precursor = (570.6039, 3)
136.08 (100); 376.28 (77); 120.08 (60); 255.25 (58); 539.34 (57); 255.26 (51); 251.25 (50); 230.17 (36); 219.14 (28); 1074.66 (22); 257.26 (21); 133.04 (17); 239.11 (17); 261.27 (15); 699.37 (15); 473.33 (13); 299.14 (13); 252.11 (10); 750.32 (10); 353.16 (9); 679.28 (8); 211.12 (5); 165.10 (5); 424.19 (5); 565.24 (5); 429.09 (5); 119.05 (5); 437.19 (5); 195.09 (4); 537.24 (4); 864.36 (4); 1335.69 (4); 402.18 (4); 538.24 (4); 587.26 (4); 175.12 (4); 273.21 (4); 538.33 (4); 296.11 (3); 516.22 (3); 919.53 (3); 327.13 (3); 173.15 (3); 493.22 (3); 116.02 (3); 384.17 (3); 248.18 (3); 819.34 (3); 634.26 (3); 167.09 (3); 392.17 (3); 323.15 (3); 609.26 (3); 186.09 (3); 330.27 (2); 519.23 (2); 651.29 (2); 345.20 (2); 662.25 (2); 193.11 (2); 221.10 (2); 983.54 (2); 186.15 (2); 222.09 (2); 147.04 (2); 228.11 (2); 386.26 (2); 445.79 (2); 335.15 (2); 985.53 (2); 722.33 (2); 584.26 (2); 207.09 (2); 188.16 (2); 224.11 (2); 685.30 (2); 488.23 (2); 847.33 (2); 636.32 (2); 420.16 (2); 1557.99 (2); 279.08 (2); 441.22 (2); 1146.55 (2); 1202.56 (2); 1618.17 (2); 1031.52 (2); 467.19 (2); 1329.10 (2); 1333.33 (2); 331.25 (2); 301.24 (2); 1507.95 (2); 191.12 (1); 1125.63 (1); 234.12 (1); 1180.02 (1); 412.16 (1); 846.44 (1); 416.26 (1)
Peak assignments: y1+ 376.28; y2+ 539.34; y3+ 699.37; y4+ 846.44; y6+ 1031.52; b2+ 327.13; b4+ 565.24; b5+ 679.28; b6+ 750.32; b7+ 864.36; b5-NH3+ 662.25; b7-NH3+ 847.33; a2+ 299.14; a4+ 537.24; a5+ 651.29; a6+ 722.33; internal-NA 186.09; internal-TH-CO 211.12; internal-TH-H2O 221.10; internal-HN-CO 224.11; internal-TH 239.11; internal-HN 252.11; internal-HNA 323.15; internal-THN-H2O 335.15; internal-THN 353.16; internal-YTH-H2O 384.17; internal-YTH 402.18; internal-THNA 424.19; internal-HNAN 437.19; internal-YTHN 516.22; imm(F) 120.08; imm(C(cam)) 133.04; imm(Y) 136.08; tag ion 230.17
Possible peptides:
1. YYTHNANFC[Carbamidomethyl]YK[TMT6plex] (confidence 0.99)
Modified residues: carbamidomethylation on C9 and a TMT 6/10/11-plex tag on K11 | Calculated monoisotopic mass: 1708.7871 Da | Precursor mass error: +1.6 ppm | Explained intensity: 55% | Cleavages seen: 8 of 10 | Protein match: Sorbitol dehydrogenase (A0A3Q2EBA6) | Taxon: Cyprinodon variegatus

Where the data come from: Species: Cyprinodon variegatus. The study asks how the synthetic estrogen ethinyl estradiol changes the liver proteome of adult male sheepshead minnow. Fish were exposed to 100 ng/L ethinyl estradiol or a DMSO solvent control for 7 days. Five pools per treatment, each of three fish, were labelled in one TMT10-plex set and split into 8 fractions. Sample details: run type: fraction series; material: liver; sex: male; TMT mix: 5 ethinyl estradiol 100 ng/L pools and 5 solvent control (DMSO) pools; time: 7 days exposure. The proteins had been digested by trypsin. Instrument: LTQ Orbitrap Elite.